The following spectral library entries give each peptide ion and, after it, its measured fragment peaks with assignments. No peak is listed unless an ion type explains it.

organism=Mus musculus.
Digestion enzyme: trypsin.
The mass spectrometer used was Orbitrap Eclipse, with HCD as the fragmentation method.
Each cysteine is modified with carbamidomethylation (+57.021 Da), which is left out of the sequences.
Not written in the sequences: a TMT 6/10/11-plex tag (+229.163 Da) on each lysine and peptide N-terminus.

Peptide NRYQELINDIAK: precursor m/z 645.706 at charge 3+
	136.076(12) (Imm-Y)
	230.170(100) (tag ion)
	376.276(63) (y1)
	447.313(52) (y2)
	460.743(42) (b5++)
	483.288(11) (b2-NH3)
	517.285(18) (b6++)
	560.397(25) (y3)
	675.424(12) (y4)
	688.362(40) (b9++)
	774.409(14) (b4-NH3)
	789.466(18) (y5)
	892.482(10) (a5)
	903.451(25) (b5-NH3)
	920.478(19) (b5)
	1016.535(9) (b6-NH3)
	1033.561(10) (b6)
	1375.713(14) (b9)
Probability correct: 0.99

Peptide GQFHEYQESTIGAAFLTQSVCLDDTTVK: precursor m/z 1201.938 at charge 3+
	110.071(25) (Imm-H)
	120.081(20) (Imm-F)
	230.170(97) (tag ion)
	350.192(35) (b4++)
	376.275(100) (y1)
	387.255(13) (a2)
	414.713(90) (b5++)
	415.250(41) (b2)
	475.344(36) (y2)
	496.245(47) (b6++)
	534.323(29) (a3)
	560.274(60) (b7++)
	562.318(65) (b3)
	576.391(28) (y3)
	624.795(84) (b8++)
	659.306(33) (b9-H2O++)
	668.311(19) (b9++)
	671.382(29) (a4)
	677.439(43) (y4)
	699.377(63) (b4)
	709.830(40) (b10-H2O++)
	774.455(13) (y5-H2O)
	792.465(25) (y5)
	800.424(21) (a5)
	803.887(21) (b12++)
	828.419(81) (b5)
	907.491(22) (y6)
	991.482(44) (b6)
	1020.575(15) (y7)
	1119.540(23) (b7)
	1180.605(19) (y8)
	1248.582(16) (b8)
Probability correct: 0.99

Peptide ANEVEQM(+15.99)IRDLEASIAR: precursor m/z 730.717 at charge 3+
	158.092(19) (y1-NH3)
	175.119(92) (y1)
	229.129(24) (y2-NH3)
	230.170(64) (tag ion)
	273.212(14) (a1)
	301.207(23) (b1)
	415.250(22) (b2)
	516.297(14) (a3)
	517.308(44) (y5)
	544.292(69) (b3)
	615.366(13) (a4)
	643.361(53) (b4)
	646.352(21) (y6)
	709.384(100) (precursor-CH4SO+++)
	744.411(17) (a5)
	759.435(35) (y7)
	772.403(51) (b5)
	874.461(32) (y8)
	900.461(23) (b6)
	1013.535(18) (y9-NH3)
Probability correct: 0.99

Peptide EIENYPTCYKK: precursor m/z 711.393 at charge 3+
	136.076(19) (Imm-Y)
	230.170(100) (tag ion)
	243.134(5) (int IE)
	244.093(4) (int EN)
	331.218(20) (a1)
	359.213(41) (b1)
	376.276(19) (y1)
	444.301(9) (a2)
	472.297(13) (b2)
	573.344(6) (a3)
	601.339(22) (b3)
	687.386(8) (a4)
	715.382(25) (b4)
	733.534(3) (y2)
	850.450(9) (a5)
	878.444(6) (b5)
	1254.727(4) (y6)
Probability correct: 0.99